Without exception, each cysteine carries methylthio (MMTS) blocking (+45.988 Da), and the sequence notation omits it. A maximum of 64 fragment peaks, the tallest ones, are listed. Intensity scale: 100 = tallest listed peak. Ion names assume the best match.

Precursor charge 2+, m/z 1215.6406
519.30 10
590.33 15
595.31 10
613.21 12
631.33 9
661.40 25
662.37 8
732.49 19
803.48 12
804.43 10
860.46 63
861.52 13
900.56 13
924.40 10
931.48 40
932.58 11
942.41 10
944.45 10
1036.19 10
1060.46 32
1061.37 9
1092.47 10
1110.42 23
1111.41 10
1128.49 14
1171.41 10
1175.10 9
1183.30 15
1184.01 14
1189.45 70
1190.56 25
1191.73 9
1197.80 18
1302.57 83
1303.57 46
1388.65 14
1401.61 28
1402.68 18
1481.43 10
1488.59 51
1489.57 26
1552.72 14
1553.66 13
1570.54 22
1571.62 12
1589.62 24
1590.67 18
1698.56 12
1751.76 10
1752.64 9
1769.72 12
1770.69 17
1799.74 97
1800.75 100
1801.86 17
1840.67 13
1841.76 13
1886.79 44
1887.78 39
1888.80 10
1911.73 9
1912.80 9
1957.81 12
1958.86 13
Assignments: y5 at 519.30 | y6 at 590.33 | y7 at 661.40 | y8 at 732.49 | y9 at 803.48 | y10 at 860.46 | y11 at 931.48 | y12 at 1060.46 | y13 at 1189.45 | y13 2+ at 595.31 | y14 at 1302.57 | y15 at 1401.61 | y16 at 1488.59 | y17 at 1589.62 | y19 at 1799.74 | y19 2+ at 900.56 | y20 at 1886.79 | y21 at 1957.81 | y22 2+ at 1036.19 | b6 at 631.33 | b9 at 942.41 | b11 at 1128.49 | b15 at 1570.54 | b17 at 1698.56 | b18 at 1769.72 | b19 at 1840.67 | b20 at 1911.73 | y13-H2O at 1171.41 | b6-H2O at 613.21 | b9-H2O at 924.40 | b11-H2O at 1110.42 | b15-H2O at 1552.72 | b18-H2O at 1751.76 | y7 iso1 at 662.37 | y10 iso1 at 861.52 | y11 iso1 at 932.58 | y12 iso1 at 1061.37 | b11-H2O iso1 at 1111.41 | y13 iso1 at 1190.56 | y14 iso1 at 1303.57 | y15 iso1 at 1402.68 | y16 iso1 at 1489.57 | b15-H2O iso1 at 1553.66 | b15 iso1 at 1571.62 | y17 iso1 at 1590.67 | b18-H2O iso1 at 1752.64 | y19 iso1 at 1800.75 | b19 iso1 at 1841.76 | y20 iso1 at 1887.78 | b20 iso1 at 1912.80 | y21 iso1 at 1958.86
Likeliest peptide: TEELASPLTSVIEEAGAAAATAVTK
Est. probability: 90%
Runners-up: none in contention
Modifications: none
Chemical formula: C104H176N26O40
Calculated monoisotopic mass: 2429.2537 Da
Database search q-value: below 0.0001
From protein: Uncharacterized protein (BEMITA_LOCUS14304, A0A9P0CFS5)
Position in protein: 177-201
Neutral mass: 2429.267 Da

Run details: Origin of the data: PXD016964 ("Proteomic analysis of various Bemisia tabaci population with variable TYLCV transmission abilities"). The biological material was derived from Bemisia tabaci. The sample: material: whole adult insects; medium: cotton seedlings. The sample was digested using trypsin. What were the spectra measured on? LTQ Orbitrap Velos. The fragment scans are low resolution (about ±0.5 m/z).